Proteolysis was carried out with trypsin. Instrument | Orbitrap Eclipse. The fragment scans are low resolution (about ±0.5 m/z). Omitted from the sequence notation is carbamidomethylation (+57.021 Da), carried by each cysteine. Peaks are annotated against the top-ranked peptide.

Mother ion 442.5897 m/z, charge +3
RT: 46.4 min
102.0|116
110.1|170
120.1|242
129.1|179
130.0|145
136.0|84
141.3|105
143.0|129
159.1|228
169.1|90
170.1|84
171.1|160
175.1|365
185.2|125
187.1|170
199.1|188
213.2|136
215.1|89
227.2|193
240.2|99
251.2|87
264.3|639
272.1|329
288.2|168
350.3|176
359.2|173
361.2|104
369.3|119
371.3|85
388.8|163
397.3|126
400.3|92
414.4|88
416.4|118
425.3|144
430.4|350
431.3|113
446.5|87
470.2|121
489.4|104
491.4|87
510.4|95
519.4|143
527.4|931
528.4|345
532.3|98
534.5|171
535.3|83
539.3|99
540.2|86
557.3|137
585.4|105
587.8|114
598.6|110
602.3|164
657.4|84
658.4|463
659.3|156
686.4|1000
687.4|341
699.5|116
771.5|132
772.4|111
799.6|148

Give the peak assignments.
175.1 (y1+ +R); 288.2 (y2+ +L); 359.2 (y3+ +A); 430.4 (y4+ +A); 527.4 (y5+ +P); 264.3 (y5++); 557.3 (b5+); 686.4 (b6+ +E); 799.6 (b7+ +I); 400.3 (b7++); 539.3 (b5-H2O+); 431.3 (y4+ iso1); 528.4 (y5+ iso1); 687.4 (b6+ iso1)

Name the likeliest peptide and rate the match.
VRVDSEIPAALR
Assignment confidence: confident

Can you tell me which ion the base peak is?
The peak at m/z 686.4 comes from b6+, that is, the first 6 residues (VRVDSE), charge 1+.